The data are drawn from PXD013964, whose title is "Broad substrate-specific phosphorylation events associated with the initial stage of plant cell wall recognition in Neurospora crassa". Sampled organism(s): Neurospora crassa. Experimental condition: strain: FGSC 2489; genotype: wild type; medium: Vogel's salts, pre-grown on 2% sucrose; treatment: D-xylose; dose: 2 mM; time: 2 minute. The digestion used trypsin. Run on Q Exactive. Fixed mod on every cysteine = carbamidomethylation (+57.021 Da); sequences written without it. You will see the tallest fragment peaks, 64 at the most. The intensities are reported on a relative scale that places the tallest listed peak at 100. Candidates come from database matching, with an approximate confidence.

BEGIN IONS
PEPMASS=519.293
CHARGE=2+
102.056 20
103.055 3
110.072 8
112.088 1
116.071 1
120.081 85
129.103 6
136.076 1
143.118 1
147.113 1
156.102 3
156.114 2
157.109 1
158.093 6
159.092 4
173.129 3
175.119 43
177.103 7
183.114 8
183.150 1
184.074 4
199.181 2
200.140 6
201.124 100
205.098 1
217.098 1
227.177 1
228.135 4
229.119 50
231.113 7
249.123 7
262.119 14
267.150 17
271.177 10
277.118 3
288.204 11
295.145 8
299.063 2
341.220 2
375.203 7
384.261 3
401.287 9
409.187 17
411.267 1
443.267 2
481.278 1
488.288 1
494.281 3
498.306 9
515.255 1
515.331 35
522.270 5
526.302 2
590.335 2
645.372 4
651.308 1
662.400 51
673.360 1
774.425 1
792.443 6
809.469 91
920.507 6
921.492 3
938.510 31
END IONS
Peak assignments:
m/z 102.056: E immonium
m/z 112.088: R-NH3 immonium
m/z 120.081: F immonium
m/z 157.109: y1-H2O
m/z 158.093: y1-NH3
m/z 175.119: y1
m/z 199.181: int(LL-CO)
m/z 200.140: int(NL-CO)
m/z 201.124: a2
m/z 227.177: int(LL)
m/z 228.135: int(NL)
m/z 229.119: b2
m/z 249.123: int(EF-CO)
m/z 262.119: int(FN)
m/z 267.150: int(FF-CO)
m/z 271.177: y2-NH3
m/z 277.118: int(EF)
m/z 288.204: y2
m/z 295.145: int(FF)
m/z 341.220: int(NLL)
m/z 375.203: int(FNL)
m/z 384.261: y3-NH3
m/z 401.287: y3
m/z 409.187: int(FFN)
m/z 488.288: int(FNLL)
m/z 498.306: y4-NH3
m/z 515.331: y4
m/z 522.270: int(FFNL)
m/z 645.372: y5-NH3
m/z 662.400: y5
m/z 792.443: y6-NH3
m/z 809.469: y6
m/z 920.507: y7-H2O
m/z 921.492: y7-NH3
m/z 938.510: y7
Possible peptides: {"VEFFNLLR": "99%"}
Modifications: none; Intensity explained: 89%; Cleavages seen: 7 of 7; Protein's organism: Neurospora crassa; Precursor neutral mass: 1036.571 Da; Order not fixed by the main ion series: none